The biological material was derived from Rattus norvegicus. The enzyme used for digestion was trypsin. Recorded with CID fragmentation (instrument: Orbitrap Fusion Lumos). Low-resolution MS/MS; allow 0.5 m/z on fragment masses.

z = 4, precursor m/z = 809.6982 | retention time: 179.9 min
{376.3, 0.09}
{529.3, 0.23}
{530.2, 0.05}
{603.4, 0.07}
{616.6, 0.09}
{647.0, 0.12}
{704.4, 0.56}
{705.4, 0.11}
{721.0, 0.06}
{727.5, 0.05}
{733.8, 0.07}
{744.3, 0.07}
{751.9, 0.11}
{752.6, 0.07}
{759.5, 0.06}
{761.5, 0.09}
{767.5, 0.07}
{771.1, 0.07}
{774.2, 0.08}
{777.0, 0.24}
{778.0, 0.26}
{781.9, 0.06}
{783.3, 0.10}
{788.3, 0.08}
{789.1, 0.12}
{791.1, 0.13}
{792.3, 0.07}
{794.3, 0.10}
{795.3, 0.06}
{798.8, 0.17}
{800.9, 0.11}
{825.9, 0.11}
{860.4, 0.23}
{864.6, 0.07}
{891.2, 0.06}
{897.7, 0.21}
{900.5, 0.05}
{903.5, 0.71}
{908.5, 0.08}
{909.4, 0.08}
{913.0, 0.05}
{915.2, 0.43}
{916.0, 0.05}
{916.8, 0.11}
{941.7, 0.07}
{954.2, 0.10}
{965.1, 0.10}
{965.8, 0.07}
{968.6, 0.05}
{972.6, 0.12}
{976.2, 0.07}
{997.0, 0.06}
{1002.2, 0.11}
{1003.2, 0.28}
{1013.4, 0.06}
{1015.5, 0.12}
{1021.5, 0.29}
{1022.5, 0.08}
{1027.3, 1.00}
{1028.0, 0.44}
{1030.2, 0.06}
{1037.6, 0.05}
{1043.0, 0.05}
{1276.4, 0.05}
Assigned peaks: 376.3 = y1, 603.4 = y3, 704.4 = y4, 761.5 = y5, 908.5 = y6, 1037.6 = y7, 791.1 = y9²⁺, 864.6 = y10²⁺, 915.2 = y11²⁺, 972.6 = y12²⁺, 860.4 = y15³⁺, 903.5 = y16³⁺, 529.3 = b3, 1015.5 = b5, 647.0 = b7²⁺, 777.0 = b13³⁺, 825.9 = b14³⁺, 916.8 = b17³⁺, 744.3 = y5-NH3, 530.2 = b3 isotope, 705.4 = y4 isotope
Leading candidate: [+229.1629]-IADEK[+229.1629]YNDTFWK[+229.1629]EFGTNIK[+229.1629]
Confidence: 0.99
Mods: a TMT 6/10/11-plex tag on the N-terminus, a TMT 6/10/11-plex tag on K5, a TMT 6/10/11-plex tag on K12 and a TMT 6/10/11-plex tag on K19; Chemical formula: C139[13C]16H235N29[15N]4O41; Precursor mass error: -3.1 ppm; Explained intensity: 42%; Bond coverage: 14 of 18; Source protein: Endoplasmin (Hsp90b1, Q66HD0); Position in protein: 475-493; Organism: Rattus norvegicus; Order not shown by the fragments: I1-D3, Y6-N7, W11-K12